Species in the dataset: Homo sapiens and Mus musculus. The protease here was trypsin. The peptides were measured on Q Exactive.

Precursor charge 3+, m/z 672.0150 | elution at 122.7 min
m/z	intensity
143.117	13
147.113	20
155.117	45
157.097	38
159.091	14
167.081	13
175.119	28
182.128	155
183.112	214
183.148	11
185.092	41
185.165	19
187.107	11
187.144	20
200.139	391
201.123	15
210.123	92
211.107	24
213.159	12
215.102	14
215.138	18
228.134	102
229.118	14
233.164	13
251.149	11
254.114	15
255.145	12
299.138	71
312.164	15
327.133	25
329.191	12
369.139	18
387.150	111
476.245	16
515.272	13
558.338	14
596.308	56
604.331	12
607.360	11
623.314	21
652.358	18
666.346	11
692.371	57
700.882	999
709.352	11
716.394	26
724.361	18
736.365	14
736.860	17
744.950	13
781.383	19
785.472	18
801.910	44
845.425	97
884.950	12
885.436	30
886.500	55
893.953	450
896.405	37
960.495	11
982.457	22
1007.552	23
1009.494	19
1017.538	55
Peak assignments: 157.097 [PS-CO internal], 159.091 [Imm-W], 167.081 [PS-H2O internal], 175.119 [y1], 185.092 [PS internal], 200.139 [a2], 210.123 [b2-H2O], 211.107 [b2-NH3], 228.134 [b2], 255.145 [y2-NH3], 312.164 [y3-NH3], 329.191 [y3], 387.150 [PSSD internal], 515.272 [y4], 596.308 [y15³⁺], 652.358 [y10²⁺], 692.371 [y11-NH3²⁺], 700.882 [y11²⁺], 801.910 [y13²⁺], 845.425 [y14²⁺], 884.950 [y15-H2O²⁺], 885.436 [y15-NH3²⁺], 893.953 [y15²⁺]
Best candidate: QVPSSDPPRFQFLWGPR [confident, 99%]
Modified residues: none
Theoretical neutral mass: 2013.0221 Da
Precursor error: +0.5 ppm
Cleavages seen: 8 of 16
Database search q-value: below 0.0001
Measured neutral mass: 2013.023 Da